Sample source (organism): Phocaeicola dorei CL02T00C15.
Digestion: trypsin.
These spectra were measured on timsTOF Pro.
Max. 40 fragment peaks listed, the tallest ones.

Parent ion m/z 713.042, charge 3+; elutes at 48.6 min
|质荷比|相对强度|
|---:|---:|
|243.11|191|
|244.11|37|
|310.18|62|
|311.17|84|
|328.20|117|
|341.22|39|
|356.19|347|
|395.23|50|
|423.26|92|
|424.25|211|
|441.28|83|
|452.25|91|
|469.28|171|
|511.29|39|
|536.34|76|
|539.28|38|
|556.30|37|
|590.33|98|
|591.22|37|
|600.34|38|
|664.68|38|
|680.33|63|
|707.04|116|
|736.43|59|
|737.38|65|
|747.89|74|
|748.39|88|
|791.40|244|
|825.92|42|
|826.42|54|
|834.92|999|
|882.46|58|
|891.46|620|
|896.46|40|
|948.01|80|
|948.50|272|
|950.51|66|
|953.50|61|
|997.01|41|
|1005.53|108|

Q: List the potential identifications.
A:
1. GANLLSSAEDTKDVAEILYK | 99%

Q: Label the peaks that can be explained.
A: b3 at 243.11 | y2 at 310.18 | a4 at 328.20 | int NLL at 341.22 | b4 at 356.19 | y3 at 423.26 | a5 at 441.28 | b5-NH3 at 452.25 | b5 at 469.28 | y4 at 536.34 | b6-NH3 at 539.28 | b6 at 556.30 | y10++ at 590.33 | parent-H2O+++ at 707.04 | y6 at 736.43 | y13++ at 747.89 | y13++ iso1 at 748.39 | y14++ at 791.40 | y15-H2O++ at 825.92 | y15-H2O++ iso1 at 826.42 | y15++ at 834.92 | y16-H2O++ at 882.46 | y16++ at 891.46 | y17++ at 948.01 | y8 at 950.51

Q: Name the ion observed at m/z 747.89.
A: m/z 747.89 is identified as y13++, representing the last 13 residues (AEDTKDVAEILYK), charge 2+.

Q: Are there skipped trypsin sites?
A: Total missed: 1 (after K12).

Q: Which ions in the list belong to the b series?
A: b3, b4, b5 and b6.

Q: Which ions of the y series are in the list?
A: y2, y3, y4, y6, y8, y10, y13, y14, y15, y16 and y17.